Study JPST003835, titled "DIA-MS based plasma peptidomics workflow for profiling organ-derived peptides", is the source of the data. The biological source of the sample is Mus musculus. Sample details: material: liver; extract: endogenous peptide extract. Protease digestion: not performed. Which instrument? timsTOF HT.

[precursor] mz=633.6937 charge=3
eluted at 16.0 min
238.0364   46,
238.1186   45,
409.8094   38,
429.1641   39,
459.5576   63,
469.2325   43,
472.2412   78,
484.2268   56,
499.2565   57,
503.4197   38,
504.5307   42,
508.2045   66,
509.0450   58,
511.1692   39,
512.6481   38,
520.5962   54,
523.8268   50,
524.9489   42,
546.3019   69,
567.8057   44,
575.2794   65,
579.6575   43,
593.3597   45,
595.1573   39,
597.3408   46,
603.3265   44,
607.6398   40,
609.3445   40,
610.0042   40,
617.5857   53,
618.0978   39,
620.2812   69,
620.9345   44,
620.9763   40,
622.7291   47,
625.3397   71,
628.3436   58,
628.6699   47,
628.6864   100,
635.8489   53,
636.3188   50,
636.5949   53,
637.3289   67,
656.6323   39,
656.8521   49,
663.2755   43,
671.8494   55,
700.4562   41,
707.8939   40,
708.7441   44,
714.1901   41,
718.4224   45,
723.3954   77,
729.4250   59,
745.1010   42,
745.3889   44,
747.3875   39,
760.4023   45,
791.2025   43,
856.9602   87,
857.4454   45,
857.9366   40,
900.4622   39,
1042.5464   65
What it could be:
1. TRTHINYGVKGDVAVIR [0.90]
Chemical formula: C83H139N27O24 | Error: +5.6 ppm | Source protein: Trifunctional enzyme subunit alpha, mitochondrial (Hadha, Q8BMS1) | Protein positions: 37-53 | Species: Mus musculus | Order not fixed by the main ion series: T1-I5, Y7-G8, G11-D12, V13-R17
Annotation: b8++ 472.24, b5 609.34, b12++ 671.85, b6 723.40, y7 729.43, b9 1042.55